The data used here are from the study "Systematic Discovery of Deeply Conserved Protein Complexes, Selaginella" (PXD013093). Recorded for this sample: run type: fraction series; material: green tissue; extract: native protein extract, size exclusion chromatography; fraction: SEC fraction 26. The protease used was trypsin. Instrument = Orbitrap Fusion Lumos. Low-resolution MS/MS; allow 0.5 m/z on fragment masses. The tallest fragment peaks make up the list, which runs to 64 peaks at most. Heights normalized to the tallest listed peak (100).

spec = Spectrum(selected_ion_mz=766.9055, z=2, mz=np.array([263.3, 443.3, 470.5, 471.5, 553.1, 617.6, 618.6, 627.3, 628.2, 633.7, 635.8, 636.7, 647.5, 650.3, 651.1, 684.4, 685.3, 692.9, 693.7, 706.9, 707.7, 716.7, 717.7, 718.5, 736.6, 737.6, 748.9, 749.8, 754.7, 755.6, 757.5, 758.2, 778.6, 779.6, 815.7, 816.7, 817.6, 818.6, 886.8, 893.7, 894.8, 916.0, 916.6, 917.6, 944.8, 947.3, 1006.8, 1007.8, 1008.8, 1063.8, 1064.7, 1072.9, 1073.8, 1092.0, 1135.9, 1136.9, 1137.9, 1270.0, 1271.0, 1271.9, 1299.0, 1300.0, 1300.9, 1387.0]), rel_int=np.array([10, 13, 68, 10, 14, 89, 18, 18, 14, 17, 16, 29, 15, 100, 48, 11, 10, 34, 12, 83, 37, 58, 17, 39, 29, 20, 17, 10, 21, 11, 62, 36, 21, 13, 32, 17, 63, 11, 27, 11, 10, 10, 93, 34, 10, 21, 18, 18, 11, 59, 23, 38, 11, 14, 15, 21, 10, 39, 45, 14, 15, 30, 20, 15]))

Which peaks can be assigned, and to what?
470.5: y4; 617.6: y5; 716.7: y6; 815.7: y7; 886.8: y8; 1072.9: y10; 647.5: b6; 718.5: b7; 817.6: b8; 916.6: b9; 1063.8: b10; 1387.0: b13; 443.3: b4-H2O; 757.5: parent-H2O^2; 471.5: y4+i; 618.6: y5+i; 717.7: y6+i; 816.7: y7+i; 818.6: b8+i; 917.6: b9+i; 1064.7: b10+i; 1073.8: y10+i

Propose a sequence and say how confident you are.
(ac)-MESAGEAVVFPLLK 99%

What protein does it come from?
Damage-control phosphatase ARMT1-like metal-binding domain-containing protein (SELMODRAFT_447908, D8T3E1), residues 1 to 14 (shared; other genes: 1).